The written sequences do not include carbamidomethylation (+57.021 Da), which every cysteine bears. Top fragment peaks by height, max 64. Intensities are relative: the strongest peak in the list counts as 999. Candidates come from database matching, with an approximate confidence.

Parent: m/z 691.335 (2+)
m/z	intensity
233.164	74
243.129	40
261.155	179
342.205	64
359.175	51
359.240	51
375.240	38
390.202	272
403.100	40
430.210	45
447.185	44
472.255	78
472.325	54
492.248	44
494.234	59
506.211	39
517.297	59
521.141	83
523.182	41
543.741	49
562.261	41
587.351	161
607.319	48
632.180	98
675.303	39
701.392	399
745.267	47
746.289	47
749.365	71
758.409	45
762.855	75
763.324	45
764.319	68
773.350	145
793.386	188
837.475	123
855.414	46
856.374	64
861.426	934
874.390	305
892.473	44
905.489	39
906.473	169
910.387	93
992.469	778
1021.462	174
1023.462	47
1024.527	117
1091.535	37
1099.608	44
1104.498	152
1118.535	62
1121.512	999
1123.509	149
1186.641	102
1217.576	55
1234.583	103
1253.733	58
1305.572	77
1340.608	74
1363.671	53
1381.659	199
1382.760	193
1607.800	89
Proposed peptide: FLEMCNDLLAR [0.99]
Modified residues: only the fixed ones
Chemical formula: C59H96N16O18S2
Matched intensity: 54%
Cleavages seen: 8 of 10
Protein match: Heat shock 70 kDa protein 4 (HSPA4, P34932)
Residues: 306-316
Observed mass: 1380.655 Da
Stretches of unproven order: L9-R11
Fragment annotation: 233.164 a2+; 261.155 b2+; 342.205 int DLL; 359.240 y3+; 390.202 b3+; 472.325 y4+; 587.351 y5+; 701.392 y6+; 861.426 y7+; 992.469 y8+; 1104.498 y9-NH3+; 1121.512 y9+; 1217.576 y10-NH3+; 1234.583 y10+; 1381.659 p+

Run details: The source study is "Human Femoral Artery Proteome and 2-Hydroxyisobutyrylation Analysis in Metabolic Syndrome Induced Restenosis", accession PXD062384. The sample was prepared from Homo sapiens. Proteins were cut into peptides with trypsin. The instrument was timsTOF Pro. Fragment peaks have been charge-reduced to 1+ wherever their charge could be determined.